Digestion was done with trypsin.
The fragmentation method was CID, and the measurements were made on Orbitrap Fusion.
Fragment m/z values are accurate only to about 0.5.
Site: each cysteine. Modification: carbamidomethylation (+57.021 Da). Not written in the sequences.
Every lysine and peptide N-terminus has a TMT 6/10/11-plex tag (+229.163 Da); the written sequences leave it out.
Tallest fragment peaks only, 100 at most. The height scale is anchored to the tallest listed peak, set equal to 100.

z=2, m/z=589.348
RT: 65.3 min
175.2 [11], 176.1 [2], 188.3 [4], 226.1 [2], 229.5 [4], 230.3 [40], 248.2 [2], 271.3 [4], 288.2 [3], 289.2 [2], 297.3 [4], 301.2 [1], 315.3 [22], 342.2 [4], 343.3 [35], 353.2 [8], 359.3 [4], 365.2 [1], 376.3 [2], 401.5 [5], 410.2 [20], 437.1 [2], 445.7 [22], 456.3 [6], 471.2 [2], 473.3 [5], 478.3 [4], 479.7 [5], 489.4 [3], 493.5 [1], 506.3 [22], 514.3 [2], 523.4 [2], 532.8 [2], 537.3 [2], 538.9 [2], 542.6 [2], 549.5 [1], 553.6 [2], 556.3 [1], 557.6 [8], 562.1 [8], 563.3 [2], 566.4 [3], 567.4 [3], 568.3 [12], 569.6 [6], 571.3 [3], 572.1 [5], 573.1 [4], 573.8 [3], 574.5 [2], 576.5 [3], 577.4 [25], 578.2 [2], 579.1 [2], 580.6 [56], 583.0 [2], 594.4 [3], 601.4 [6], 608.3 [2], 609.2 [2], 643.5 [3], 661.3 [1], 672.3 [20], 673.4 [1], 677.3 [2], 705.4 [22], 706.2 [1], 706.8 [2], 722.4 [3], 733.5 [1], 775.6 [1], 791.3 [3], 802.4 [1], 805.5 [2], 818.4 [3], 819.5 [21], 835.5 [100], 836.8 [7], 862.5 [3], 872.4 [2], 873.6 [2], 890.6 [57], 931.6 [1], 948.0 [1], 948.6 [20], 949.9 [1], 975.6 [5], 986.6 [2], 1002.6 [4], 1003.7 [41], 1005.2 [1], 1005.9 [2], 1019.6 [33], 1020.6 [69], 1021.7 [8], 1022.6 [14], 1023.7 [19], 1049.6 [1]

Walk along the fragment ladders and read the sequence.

The neutral mass of the precursor (m/z 589.348, 2+) is 1176.681 Da.

y series, read from the C-terminus, beginning at water plus a proton (19.018):
y1 175.2: +156.2 = R
y2 288.2: +113.0 = L/I
y3 359.3: +71.1 = A
y4 473.3: +114.0 = N
y5 601.4: +128.1 = Q
y6 672.3: +70.9 = A
y7 835.5: +163.2 = Y
From the last y ion to the whole peptide (MH+): 342.2 = L/I with the terminal +229.16

Reading the b ions from the N-terminus, with a proton (1.007) as the start:
b1 343.3: +342.3 = L/I with the terminal +229.16
b2 506.3: +163.0 = Y
b3 577.4: +71.1 = A
b4 705.4: +128.0 = Q
b5 819.5: +114.1 = N
b6 890.6: +71.1 = A
b7 1003.7: +113.1 = L/I
From the last b ion up to MH+ less water: 156.0 = R

Assigned peptide IYAQNAIR, theoretical mass 1176.682 Da. The mass differences alone cannot distinguish L from I.

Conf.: very strong
Fragment assignments: 175.2 y1+ | 288.2 y2+ | 315.3 a1+ | 342.2 y3-NH3+ | 343.3 b1+ | 359.3 y3+ | 456.3 y4-NH3+ | 473.3 y4+ | 478.3 a2+ | 506.3 b2+ | 577.4 b3+ | 578.2 b3+ isotope | 580.6 parent-H2O++ | 601.4 y5+ | 672.3 y6+ | 673.4 y6+ isotope | 705.4 b4+ | 706.2 b4+ isotope | 818.4 y7-NH3+ | 819.5 b5+ | 835.5 y7+ | 873.6 b6-NH3+ | 890.6 b6+ | 975.6 a7+ | 986.6 b7-NH3+ | 1003.7 b7+